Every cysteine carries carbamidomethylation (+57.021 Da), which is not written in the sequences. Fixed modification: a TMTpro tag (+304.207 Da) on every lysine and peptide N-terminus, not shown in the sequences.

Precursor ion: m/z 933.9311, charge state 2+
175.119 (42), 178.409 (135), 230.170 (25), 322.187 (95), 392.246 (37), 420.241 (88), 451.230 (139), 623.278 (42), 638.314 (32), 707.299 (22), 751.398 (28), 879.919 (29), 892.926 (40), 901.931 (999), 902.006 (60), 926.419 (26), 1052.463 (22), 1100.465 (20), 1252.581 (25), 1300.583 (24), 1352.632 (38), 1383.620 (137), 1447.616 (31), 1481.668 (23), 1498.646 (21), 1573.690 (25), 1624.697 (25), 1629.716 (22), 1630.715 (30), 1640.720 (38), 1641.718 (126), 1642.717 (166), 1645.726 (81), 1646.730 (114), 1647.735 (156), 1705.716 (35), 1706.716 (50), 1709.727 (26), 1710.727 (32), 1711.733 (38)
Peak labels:
175.119	y1
322.187	y2
451.230	y3
1447.616	y12
420.241	b1
638.314	b3
751.398	b4
1052.463	y9-CH4SO
1252.581	y11-CH4SO
1383.620	y12-CH4SO
1352.632	b10-CH4SO
1481.668	b11-CH4SO
392.246	a1
901.931	prec-CH4SO(2+)
ID: DMSISNTTM[+15.9949]DEFR [60%]; alternatively DM[+15.9949]SISNTTMDEFR [40%]
Too few site-determining ions to place the modification firmly.
Neutral mass: 1865.848 Da

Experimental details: Species: Homo sapiens. For digestion, trypsin was used. Setup: Orbitrap Fusion Lumos, HCD.